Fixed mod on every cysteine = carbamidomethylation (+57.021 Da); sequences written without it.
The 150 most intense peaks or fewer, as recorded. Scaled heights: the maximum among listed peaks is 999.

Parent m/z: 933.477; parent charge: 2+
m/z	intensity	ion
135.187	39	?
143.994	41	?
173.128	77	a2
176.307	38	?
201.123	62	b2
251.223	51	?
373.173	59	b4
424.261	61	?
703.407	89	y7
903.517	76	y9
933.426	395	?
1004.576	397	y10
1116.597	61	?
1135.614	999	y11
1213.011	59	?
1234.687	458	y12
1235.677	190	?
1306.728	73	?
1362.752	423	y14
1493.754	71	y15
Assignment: SIGDMGAVMTSITLGSVAR - probable
Molecular formula: C77H136N22O27S2 | Theoretical neutral mass: 1864.9387 Da | Bonds covered: 8 of 18 | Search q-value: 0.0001 | Observed mass: 1864.939 Da

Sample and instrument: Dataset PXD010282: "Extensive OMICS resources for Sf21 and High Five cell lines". The study's record names Spodoptera frugiperda and Trichoplusia ni. Sample conditions: strain: High Five; material: cells; extract: tryptic peptides, high pH reversed-phase prefractionated; method: MaxQuant Andromeda peak list, HCD FTMS. Protein digestion was performed with trypsin. These are deconvoluted peaks, so an ion of higher charge, the precursor included, can appear at its 1+ m/z.